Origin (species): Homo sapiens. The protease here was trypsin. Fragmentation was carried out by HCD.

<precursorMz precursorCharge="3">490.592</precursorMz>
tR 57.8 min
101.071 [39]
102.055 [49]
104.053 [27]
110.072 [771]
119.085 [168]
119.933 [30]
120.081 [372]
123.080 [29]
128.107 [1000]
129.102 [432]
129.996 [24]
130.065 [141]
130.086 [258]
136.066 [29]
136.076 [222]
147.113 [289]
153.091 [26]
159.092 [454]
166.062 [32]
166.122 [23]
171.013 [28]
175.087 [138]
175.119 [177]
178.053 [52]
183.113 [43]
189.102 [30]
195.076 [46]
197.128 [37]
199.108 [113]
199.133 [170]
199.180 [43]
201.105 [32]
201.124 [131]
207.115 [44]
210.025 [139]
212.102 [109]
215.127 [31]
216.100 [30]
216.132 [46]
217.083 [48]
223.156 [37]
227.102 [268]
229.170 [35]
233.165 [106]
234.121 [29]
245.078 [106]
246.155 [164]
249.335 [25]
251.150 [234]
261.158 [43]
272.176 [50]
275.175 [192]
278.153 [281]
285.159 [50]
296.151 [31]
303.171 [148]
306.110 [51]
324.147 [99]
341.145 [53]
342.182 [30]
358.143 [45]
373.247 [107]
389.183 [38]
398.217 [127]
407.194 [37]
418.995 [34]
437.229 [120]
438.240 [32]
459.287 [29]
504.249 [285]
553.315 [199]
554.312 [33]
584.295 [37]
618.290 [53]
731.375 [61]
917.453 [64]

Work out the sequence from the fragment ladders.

The uncharged mass of the precursor at m/z 490.592 (3+) is 1468.754 Da.

y series, C-terminal residue first, counted from water plus a proton (19.018):
y1 147.113: +128.095 = K
y2 278.153: +131.040 = M
y3 407.194: +129.041 = E
y4 504.249: +97.055 = P
y5 618.290: +114.041 = N
y6 731.375: +113.085 = L/I
y7 917.453: +186.078 = W
Gap between the last y ion and the whole peptide (MH+): 552.31 = a stretch of undetermined residues

Starting from a proton (1.007), the b series reads from the N-terminus:
b(n) 303.171: +302.164 = a stretch of undetermined residues
b(n) 553.315: +250.144 = a gap that fits H + L/I (order open)

Putting the steps together: <gap 302.164><gap 250.144>WLNPEMK. This is not a full sequence. Read L as L or I.

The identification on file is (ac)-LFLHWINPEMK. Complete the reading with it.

(ac)-LF weighs 302.163, for the gap of 302.164.
LH weighs 250.143, for the gap of 250.144.
The whole peptide comes to 1468.754 Da, against 1468.754 measured.

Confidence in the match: 99%
Fragment annotation: 147.11 -> y1, 278.15 -> y2, 407.19 -> y3, 504.25 -> y4, 618.29 -> y5, 731.38 -> y6, 917.45 -> y7, 584.30 -> y9++, 303.17 -> b2, 553.32 -> b4, 129.10 -> y1-H2O, 130.09 -> y1-NH3, 389.18 -> y3-H2O, 285.16 -> b2-H2O, 128.11 -> a1, 275.18 -> a2, 199.11 -> int PE-CO, 212.10 -> int NP, 223.16 -> int LH-CO, 227.10 -> int PE, 233.17 -> int FL-CO, 251.15 -> int LH, 261.16 -> int FL, 296.15 -> int HW-CO, 324.15 -> int HW, 341.15 -> int NPE, 358.14 -> int PEM, 398.22 -> int FLH, 437.23 -> int LHW, 102.06 -> E immonium, 104.05 -> M immonium, 110.07 -> H immonium, 120.08 -> F immonium, 159.09 -> W immonium